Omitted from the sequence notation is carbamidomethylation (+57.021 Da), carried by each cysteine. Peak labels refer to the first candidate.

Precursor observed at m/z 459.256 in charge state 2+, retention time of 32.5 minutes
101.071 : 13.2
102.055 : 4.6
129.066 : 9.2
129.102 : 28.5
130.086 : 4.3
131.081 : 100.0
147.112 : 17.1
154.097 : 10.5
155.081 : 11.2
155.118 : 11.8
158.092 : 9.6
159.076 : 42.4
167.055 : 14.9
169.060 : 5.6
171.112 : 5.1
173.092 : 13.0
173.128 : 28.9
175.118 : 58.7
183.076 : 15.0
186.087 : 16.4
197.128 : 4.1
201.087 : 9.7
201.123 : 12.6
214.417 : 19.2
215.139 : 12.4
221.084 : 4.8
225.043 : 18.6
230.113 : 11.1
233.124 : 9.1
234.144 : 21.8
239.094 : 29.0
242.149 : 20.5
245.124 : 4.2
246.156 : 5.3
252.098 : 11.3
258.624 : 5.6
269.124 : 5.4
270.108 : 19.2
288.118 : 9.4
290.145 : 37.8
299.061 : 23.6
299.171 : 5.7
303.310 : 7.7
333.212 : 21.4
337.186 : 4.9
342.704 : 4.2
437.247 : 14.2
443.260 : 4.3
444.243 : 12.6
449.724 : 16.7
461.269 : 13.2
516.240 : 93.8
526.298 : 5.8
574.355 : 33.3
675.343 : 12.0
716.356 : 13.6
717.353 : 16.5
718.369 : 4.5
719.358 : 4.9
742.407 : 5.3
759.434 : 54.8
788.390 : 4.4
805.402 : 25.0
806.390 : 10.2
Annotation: y1 +K = 147.112, y2 +S = 234.144, y3 +V = 333.212, y4 +Q = 461.269, y5 +L = 574.355, y7 +GQ = 759.434, b2 +SA = 159.076, y1-H2O = 129.102, y1-NH3 = 130.086, y4-H2O = 443.260, y4-NH3 = 444.243, y6-H2O²⁺ = 342.704, y7-NH3 = 742.407, a2 = 131.081, int(GQL) = 299.171, Q immonium = 101.071
Candidates:
  SAGQLQVSK, confident, 99%
PTMs: none; Matched intensity: 35%; Cleavages seen: 6 of 8

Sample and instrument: Peptides were generated by digestion with trypsin. The data come from Q Exactive HF.